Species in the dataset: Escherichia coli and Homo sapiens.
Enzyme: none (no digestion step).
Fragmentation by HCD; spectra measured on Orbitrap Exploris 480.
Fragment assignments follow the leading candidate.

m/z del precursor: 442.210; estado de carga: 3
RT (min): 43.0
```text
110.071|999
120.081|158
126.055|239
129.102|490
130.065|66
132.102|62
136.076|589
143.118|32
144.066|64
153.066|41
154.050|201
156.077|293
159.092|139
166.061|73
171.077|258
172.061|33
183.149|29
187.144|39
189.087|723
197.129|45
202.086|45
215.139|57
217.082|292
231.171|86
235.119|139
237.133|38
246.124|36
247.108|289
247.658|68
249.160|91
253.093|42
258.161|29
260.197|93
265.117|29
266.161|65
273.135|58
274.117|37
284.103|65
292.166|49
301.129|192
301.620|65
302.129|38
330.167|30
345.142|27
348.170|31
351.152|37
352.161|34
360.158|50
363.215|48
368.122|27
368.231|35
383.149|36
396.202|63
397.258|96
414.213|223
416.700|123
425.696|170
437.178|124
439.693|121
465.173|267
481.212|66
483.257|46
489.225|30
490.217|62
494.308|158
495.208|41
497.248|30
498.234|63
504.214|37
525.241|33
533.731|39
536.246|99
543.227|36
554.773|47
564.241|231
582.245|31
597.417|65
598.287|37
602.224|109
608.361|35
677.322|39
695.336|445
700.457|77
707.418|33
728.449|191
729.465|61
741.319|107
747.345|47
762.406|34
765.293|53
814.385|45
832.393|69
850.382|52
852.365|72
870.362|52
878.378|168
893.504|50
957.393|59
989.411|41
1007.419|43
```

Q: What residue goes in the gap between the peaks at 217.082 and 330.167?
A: The residue matching the gap of 113.085 is leucine or isoleucine (L/I), residue mass 113.084.

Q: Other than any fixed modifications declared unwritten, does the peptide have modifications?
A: No modifications to list.

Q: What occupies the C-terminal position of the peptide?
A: Leucine or isoleucine [L/I].

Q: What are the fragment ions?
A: y1 = 132.102; y2 = 231.171; y3 = 368.231; y4 = 483.257; y5 = 598.287; y6 = 695.336; y6^2 = 348.170; y7 = 832.393; y7^2 = 416.700; y8^2 = 498.234; y9^2 = 554.773; b2 = 217.082; b3 = 330.167; b8 = 957.393; y6-18 = 677.322; y7-18 = 814.385; y8-18^2 = 489.225; a2 = 189.087; internal-DHV = 352.161; internal-DDH = 368.122; internal-LYH = 414.213; internal-HPDD = 465.173; internal-PDDHV = 564.241; immonium H = 110.071; immonium Y = 136.076

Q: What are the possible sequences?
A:
1. SELYHPDDHVL (confident)

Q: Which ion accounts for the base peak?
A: m/z 110.071, ion immonium H, the immonium ion of histidine.

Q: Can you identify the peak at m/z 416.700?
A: m/z 416.700 is due to y7^2, that is, the last 7 residues (HPDDHVL), charge 2+.

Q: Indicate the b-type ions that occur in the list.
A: b2, b3 and b8.

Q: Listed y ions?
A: y1, y2, y3, y4, y5, y6, y7, y8 and y9.